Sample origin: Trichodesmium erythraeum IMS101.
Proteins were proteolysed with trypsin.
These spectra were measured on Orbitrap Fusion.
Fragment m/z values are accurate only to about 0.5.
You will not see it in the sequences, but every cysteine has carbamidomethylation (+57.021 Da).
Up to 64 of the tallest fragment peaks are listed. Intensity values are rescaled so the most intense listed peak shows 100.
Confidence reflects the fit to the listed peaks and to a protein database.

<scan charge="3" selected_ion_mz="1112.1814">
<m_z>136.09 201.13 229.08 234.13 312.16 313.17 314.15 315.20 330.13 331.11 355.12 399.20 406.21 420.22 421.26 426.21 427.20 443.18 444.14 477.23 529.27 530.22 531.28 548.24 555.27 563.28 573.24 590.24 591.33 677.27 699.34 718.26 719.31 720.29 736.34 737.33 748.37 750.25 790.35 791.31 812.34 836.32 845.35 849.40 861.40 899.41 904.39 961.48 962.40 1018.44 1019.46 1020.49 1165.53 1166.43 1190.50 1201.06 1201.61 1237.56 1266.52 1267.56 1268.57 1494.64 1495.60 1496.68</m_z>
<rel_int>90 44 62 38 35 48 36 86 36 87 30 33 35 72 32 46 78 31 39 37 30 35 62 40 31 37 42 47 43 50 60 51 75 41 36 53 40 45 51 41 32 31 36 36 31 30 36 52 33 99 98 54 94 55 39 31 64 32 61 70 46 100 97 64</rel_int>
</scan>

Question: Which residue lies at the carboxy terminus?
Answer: The residue is lysine (K).

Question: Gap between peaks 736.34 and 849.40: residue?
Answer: That is a gap of 113.06, so it matches leucine or isoleucine (L/I) (residue mass 113.08).

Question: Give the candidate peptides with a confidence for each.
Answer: QMALYEINDTGYQALEPMTFGGNLEQDASK
Probability: 0.98

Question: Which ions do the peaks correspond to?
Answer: imm. Y at 136.09, y2 at 234.13, b3 at 331.11, y4 at 420.22, b4-H2O at 426.21, b4 at 444.14, y5 at 548.24, y6 at 677.27, b6-H2O at 718.26, b6 at 736.34, y7 at 790.35, y15++ at 812.34, b7 at 849.40, y8 at 904.39, y9 at 961.48, y9 isotope at 962.40, y10 at 1018.44, y11 at 1165.53, y11 isotope at 1166.43, y12 at 1266.52, y14 at 1494.64, y14 isotope at 1495.60

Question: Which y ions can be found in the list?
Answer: y2, y4, y5, y6, y7, y8, y9, y10, y11, y12, y14 and y15.

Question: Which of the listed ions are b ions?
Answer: b3, b4, b6 and b7.

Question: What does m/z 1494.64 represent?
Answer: The peak at m/z 1494.64 comes from y14, that is, the last 14 residues (PMTFGGNLEQDASK), charge 1+.

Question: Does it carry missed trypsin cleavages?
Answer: Missed sites: 0.